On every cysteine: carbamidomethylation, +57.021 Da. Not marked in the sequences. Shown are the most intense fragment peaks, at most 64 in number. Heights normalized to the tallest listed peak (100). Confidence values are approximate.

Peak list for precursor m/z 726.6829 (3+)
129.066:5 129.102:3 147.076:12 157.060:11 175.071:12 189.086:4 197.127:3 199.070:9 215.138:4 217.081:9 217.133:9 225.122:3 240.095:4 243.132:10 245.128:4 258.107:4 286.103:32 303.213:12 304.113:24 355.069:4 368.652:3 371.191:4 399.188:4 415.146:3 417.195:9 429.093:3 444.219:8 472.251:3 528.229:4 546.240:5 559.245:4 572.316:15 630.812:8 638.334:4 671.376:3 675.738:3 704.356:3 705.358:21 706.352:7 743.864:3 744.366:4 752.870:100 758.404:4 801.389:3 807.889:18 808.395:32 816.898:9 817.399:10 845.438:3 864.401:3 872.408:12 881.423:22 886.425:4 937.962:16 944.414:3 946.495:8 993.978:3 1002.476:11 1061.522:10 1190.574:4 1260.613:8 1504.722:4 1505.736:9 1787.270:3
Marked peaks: 752.870 (y14++) | 286.103 (b3-H2O+) | 808.395 (y15-NH3++) | 304.113 (b3+) | 881.423 (y16++) | 807.889 (y15-H2O++) | 937.962 (y17++) | 572.316 (y5+) | 872.408 (y16-H2O++) | 147.076 (a2+) | 303.213 (y2+) | 175.071 (b2+) | 157.060 (b2-H2O+) | 1002.476 (y18++) | 1061.522 (y10+) | 817.399 (y15++ iso1) | 243.132 (int. EL) | 199.070 (int. SE-H2O) | 217.081 (int. SE) | 417.195 (b4+) | 816.898 (y15++) | 217.133 (int. PF-CO) | 946.495 (y9+) | 1260.613 (y12+) | 630.812 (y12++) | 444.219 (int. QPFA) | 546.240 (b5+) | 559.245 (int. PFAQD) | 371.191 (y7-NH3++) | 258.107 (int. EQ) | 215.138 (int. EL-CO) | 240.095 (int. EQ-H2O) | 399.188 (b4-H2O+) | 189.086 (int. TS) | 245.128 (int. PF) | 758.404 (y7+) | 528.229 (b5-H2O+) | 744.366 (y14-NH3++) | 1504.722 (y14+) | 845.438 (y8+) | 129.102 (y1-H2O+) | 993.978 (y18-NH3++) | 743.864 (y14-H2O++) | 225.122 (int. EL-H2O) | 671.376 (y6+) | 704.356 (y13++)
Call: SSELEQPFAQDTSSVGPDRK [near certain]
Modifications: none
Formula: C91H144N26O36
Calculated monoisotopic mass: 2177.0237 Da
Mass error: +1.5 ppm
Bonds covered: 14 of 19
Neutral mass: 2177.027 Da
Order taken from the database: A9-Q10, G16-D18, R19-K20

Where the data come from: organism=Homo sapiens. Peptides were fragmented with HCD.